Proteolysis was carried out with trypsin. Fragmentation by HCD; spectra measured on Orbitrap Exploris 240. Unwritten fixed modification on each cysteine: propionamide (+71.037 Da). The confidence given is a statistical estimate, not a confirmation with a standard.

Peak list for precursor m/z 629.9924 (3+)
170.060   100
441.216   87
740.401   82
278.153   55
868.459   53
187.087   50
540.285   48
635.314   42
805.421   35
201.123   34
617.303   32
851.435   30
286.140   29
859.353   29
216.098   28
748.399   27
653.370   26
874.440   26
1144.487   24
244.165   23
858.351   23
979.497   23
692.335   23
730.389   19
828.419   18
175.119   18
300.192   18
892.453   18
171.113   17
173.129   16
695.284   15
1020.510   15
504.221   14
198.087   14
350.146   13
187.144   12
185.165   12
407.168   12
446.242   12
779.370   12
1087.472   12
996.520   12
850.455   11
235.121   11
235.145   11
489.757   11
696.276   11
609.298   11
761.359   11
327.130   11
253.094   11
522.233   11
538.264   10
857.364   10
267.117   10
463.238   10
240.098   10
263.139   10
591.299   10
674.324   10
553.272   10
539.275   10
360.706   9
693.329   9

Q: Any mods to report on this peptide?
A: Nope.

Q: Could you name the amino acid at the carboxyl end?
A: That is lysine (K).

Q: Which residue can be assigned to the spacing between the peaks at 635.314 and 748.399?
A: Measured gap 113.085 versus residue mass 113.084: a match to leucine or isoleucine (L/I).

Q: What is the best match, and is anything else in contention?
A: LPHDATLGSQQSLVYMK
Match probability: 0.99

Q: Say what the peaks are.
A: y3 = 441.216, y6 = 740.401, y2 = 278.153, y7 = 868.459, y4 = 540.285, b6 = 635.314, b8 = 805.421, internal SL = 201.123, b6-H2O = 617.303, y7-NH3 = 851.435, internal SQ = 216.098, b7 = 748.399, y5 = 653.370, b9-H2O = 874.440, y8-NH3 = 979.497, b7-H2O = 730.389, internal SLV = 300.192, b9 = 892.453, internal LG = 171.113, internal SL-CO = 173.129, b10 = 1020.510, internal SQ-H2O = 198.087, internal PHD = 350.146, y8 = 996.520, y7-H2O = 850.455, internal PH = 235.121, internal VY-CO = 235.145, y8-H2O++ = 489.757, b12-H2O++ = 609.298, internal HD = 253.094, internal PHDAT = 522.233, internal VY = 263.139

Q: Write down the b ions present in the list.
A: b6, b7, b8, b9 and b10.

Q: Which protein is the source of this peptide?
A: Protein cordon-bleu (Cobl, Q5NBX1), residues 39 to 55.